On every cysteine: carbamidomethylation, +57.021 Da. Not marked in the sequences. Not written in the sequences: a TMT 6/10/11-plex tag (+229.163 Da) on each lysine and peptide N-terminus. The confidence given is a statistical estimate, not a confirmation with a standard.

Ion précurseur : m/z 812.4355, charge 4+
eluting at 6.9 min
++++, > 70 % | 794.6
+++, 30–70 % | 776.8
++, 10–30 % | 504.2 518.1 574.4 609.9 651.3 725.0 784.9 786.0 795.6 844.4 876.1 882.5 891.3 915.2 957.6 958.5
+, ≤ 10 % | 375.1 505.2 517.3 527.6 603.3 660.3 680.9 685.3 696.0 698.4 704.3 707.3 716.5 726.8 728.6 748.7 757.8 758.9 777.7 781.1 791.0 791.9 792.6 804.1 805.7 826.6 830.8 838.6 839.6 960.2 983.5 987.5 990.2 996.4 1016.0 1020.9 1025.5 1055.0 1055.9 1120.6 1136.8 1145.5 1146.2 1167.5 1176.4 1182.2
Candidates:
1. VVHAVEVALATFNAESN[+0.9840]GSYLQLVEISR (confidence 0.75)
2. VVHAVEVALATFNAESNGSYLQLVEISR via the M+1 peak (confidence 0.10)
3. another sequence or form (confidence 0.15)
Either deamidation, or the instrument picked a heavier isotope.
Protein match: Alpha-2-HS-glycoprotein (AHSG, P12763); Protein's organism: Bos taurus; Observed mass: 3245.713 Da
Fragment matches (best match): 375.1: y3; 504.2: y4; 603.3: y5; 716.5: y6; 844.4: y7; 957.6: y8; 1120.6: y9; 518.1: b8++; 574.4: b9++; 609.9: b10++; 791.0: b13++; 1020.9: b18++; 1145.5: b20++; 698.4: y6-H2O; 891.3: b15++ or y16++; 505.2: y4 isotope

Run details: The sample material stems from Rattus norvegicus. Digestion enzyme: trypsin. Note that the data were acquired on Orbitrap Fusion Lumos with CID fragmentation. Expect fragment mass errors of up to 0.5 m/z.